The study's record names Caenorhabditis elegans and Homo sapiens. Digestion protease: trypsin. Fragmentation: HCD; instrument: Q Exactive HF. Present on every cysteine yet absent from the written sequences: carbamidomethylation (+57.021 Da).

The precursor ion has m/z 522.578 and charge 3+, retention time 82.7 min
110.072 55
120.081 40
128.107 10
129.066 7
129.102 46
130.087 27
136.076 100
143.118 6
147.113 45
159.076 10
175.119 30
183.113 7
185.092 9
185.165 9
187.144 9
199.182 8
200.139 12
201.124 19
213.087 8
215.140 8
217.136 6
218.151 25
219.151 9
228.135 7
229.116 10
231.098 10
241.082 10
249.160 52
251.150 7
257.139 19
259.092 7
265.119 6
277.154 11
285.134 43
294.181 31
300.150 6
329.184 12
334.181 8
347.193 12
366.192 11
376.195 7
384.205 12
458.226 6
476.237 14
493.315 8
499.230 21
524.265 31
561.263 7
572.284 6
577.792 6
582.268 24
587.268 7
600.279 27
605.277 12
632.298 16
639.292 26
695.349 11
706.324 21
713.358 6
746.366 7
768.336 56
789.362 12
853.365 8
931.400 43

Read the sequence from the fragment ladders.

Converting the precursor at m/z 522.578 (3+) to neutral mass gives 1564.712 Da.

y series, reading in from the C-terminus, initial value water plus a proton (19.018):
y1 147.113: +128.095 = K
y2 218.151: +71.038 = A
y3 347.193: +129.042 = E
y4 476.237: +129.044 = E
y5 605.277: +129.040 = E
y6 706.324: +101.047 = T
y7 853.365: +147.041 = M(+15.99)
End of the y ladder to MH+: 712.35 = an unread stretch

From the N-terminus, the b series, with one proton (1.007) as its origin:
b2 285.134: +284.127 = perhaps F + H (order unknown)
b3 384.205: +99.071 = V
b4 499.230: +115.025 = D
b5 600.279: +101.049 = T
b6 713.358: +113.079 = L/I

These singly charged ions give only part of the sequence: <284.127>VDTLM(+15.99)TEEEAK. L is written for L/I.

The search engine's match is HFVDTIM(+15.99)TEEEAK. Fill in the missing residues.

The gap of 284.127 is HF, calculated 284.127.
Total: 1564.708 Da calculated, 1564.712 Da from the precursor.

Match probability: 0.99
Peak assignments: imm. H (110.072), imm. F (120.081), y1-H2O (129.102), y1-NH3 (130.087), y1 (147.113), internal TI-CO (187.144), y2-H2O (200.139), y2-NH3 (201.124), internal TE-H2O (213.087), internal TI (215.140), y2 (218.151), internal TE (231.098), internal EE-H2O (241.082), a2 (257.139), internal EE (259.092), b2 (285.134), y3-H2O (329.184), y3 (347.193), b3-H2O (366.192), b3 (384.205), y4-H2O (458.226), y4 (476.237), b4 (499.230), a5 (572.284), b5-H2O (582.268), y5-H2O (587.268), b5 (600.279), y5 (605.277), y11-H2O²⁺ (632.298), b6-H2O (695.349), y6 (706.324), b6 (713.358), y7-CH4SO (789.362), y7 (853.365)